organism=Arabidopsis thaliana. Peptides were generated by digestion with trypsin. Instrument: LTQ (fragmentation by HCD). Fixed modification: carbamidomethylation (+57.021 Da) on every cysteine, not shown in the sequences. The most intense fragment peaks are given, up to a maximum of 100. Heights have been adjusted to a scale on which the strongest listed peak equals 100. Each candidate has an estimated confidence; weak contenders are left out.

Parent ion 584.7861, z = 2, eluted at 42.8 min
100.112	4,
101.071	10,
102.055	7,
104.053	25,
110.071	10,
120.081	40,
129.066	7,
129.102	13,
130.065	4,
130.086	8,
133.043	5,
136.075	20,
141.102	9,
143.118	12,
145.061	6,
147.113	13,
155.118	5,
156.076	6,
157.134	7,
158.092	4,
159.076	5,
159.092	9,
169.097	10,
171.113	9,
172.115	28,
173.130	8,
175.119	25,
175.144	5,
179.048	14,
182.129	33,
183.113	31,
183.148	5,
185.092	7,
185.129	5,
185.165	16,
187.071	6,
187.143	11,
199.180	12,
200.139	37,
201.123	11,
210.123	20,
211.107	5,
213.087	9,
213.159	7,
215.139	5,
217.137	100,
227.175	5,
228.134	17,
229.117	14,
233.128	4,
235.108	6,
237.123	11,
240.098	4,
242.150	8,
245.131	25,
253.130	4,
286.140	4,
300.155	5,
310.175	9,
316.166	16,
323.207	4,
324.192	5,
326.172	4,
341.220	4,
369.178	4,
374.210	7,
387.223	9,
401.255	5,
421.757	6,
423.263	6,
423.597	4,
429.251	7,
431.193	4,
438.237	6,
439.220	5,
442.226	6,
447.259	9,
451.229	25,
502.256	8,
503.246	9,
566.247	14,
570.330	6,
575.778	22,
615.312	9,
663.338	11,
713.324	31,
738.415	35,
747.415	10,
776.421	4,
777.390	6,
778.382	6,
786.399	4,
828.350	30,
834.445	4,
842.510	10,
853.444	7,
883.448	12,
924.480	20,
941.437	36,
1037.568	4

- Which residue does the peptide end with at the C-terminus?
  Arginine (R)

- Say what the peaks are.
  101.07 a1; 102.06 imm(E); 120.08 imm(F); 158.09 y1-NH3; 175.12 y1; 200.14 a2; 210.12 b2-H2O; 211.11 b2-NH3; 228.13 b2; 323.21 b3-H2O; 324.19 b3-NH3; 341.22 b3; 438.24 b4-H2O; 439.22 b4-NH3; 451.23 y3; 575.78 parent-H2O++; 713.32 y5; 828.35 y6; 941.44 y7

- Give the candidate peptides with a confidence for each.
  1. QVLDFDFER: secure, 99%
Looks chimeric with: MLADPAFLYK/2 at m/z 584.81, with 147.11 y1; 245.13 b2; 310.18 y2; 316.17 b3; 423.26 y3; 431.19 b4; 570.33 y4; 738.42 y6; 853.44 y7; 924.48 y8; 1037.57 y9